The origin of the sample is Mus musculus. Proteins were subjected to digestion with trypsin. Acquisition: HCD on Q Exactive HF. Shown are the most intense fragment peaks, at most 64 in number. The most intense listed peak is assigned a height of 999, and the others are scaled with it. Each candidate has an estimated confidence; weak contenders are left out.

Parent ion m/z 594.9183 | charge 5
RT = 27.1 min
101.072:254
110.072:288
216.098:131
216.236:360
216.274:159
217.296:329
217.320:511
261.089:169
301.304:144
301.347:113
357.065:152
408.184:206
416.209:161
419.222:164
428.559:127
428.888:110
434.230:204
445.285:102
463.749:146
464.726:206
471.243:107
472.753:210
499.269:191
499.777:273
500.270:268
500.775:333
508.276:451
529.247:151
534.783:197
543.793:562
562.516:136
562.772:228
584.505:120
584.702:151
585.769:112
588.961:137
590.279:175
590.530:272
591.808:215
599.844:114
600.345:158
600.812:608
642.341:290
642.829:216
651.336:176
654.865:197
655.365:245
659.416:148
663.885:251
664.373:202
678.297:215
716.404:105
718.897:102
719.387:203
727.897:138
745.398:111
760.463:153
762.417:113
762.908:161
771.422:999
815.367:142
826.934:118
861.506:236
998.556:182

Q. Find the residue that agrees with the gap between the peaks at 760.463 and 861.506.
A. Observed difference: 101.043. Matching residue: threonine (T). Residue mass: 101.048.

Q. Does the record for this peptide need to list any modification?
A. No modification to report.

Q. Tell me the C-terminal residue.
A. It is lysine (K).

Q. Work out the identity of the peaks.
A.
* 445.285 = y4
* 659.416 = y6
* 760.463 = y7
* 861.506 = y8
* 998.556 = y9
* 599.844 = y11++
* 663.885 = y12++
* 727.897 = y13++
* 771.422 = y14++
* 416.209 = b7++
* 472.753 = b8++
* 508.276 = b9++
* 543.793 = b10++
* 600.812 = b11++
* 651.336 = b12++
* 654.865 = y12-H2O++
* 655.365 = y12-NH3++
* 718.897 = y13-H2O++
* 719.387 = y13-NH3++
* 762.417 = y14-H2O++
* 762.908 = y14-NH3++
* 826.934 = y15-NH3++
* 463.749 = b8-H2O++
* 499.269 = b9-H2O++
* 534.783 = b10-H2O++
* 591.808 = b11-H2O++
* 642.341 = b12-H2O++
* 642.829 = b12-NH3++
* 216.098 = int(NT)
* 101.072 = Imm-Q
* 110.072 = Imm-H
* 600.345 = y11++ isotope

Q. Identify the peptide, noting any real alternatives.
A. EVHRHTALAANTQSQQSIHTTTLARAK
Confidence in the match: 99%

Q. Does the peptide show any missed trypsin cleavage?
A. 2, located after R4 and R25.